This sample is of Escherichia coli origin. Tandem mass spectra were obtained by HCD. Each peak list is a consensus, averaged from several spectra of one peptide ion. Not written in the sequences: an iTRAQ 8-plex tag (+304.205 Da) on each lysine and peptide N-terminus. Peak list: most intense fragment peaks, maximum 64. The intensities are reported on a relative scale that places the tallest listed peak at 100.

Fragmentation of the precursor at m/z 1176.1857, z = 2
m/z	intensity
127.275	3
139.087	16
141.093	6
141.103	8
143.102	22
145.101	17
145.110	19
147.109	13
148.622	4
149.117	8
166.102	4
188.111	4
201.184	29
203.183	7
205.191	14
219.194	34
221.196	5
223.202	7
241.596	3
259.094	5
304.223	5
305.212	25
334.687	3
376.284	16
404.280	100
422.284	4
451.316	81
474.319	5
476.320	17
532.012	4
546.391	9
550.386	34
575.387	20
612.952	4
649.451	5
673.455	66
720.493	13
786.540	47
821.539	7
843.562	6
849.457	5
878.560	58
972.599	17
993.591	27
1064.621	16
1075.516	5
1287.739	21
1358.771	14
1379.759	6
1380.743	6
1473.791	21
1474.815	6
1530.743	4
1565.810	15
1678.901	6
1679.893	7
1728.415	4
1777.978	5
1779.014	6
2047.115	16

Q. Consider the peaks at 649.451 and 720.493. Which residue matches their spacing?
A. Subtraction gives 71.042, which matches the residue mass of alanine (A) (71.037).

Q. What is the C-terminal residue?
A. It is lysine (K).

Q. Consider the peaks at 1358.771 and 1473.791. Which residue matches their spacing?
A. Gap 115.020: asparagine (N) with deamidation, residue mass 115.027.

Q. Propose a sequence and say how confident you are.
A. VAVVLGESEVAN[+0.9840]GTAVVK
Match confidence: 99%
Runners-up: none

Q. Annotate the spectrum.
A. 404.280 b1, 451.316 y1, 673.455 b4, 878.560 y6, 786.540 b5, 550.386 y2, 993.591 y7, 305.212 cleaved tag, 1473.791 b12, 1287.739 b10, 972.599 b7, 1064.621 y8, 376.284 a1, 1565.810 y13, 1358.771 b11, 720.493 y4, 546.391 a3, 821.539 y5, 1679.893 y14 isotope, 1380.743 y11 isotope, 1379.759 y11, 843.562 b6, 1678.901 y14, 1474.815 b12 isotope, 649.451 y3, 1777.978 y15

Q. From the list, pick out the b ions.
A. b1, b4, b5, b6, b7, b10, b11 and b12.

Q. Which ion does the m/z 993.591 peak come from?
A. That peak, m/z 993.591, is y7: the last 7 residues (NGTAVVK), charge 1+.

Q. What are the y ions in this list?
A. y1, y2, y3, y4, y5, y6, y7, y8, y11, y13, y14 and y15.

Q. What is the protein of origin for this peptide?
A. Histidine--tRNA ligase (hisS, P60906), residues 383 to 400.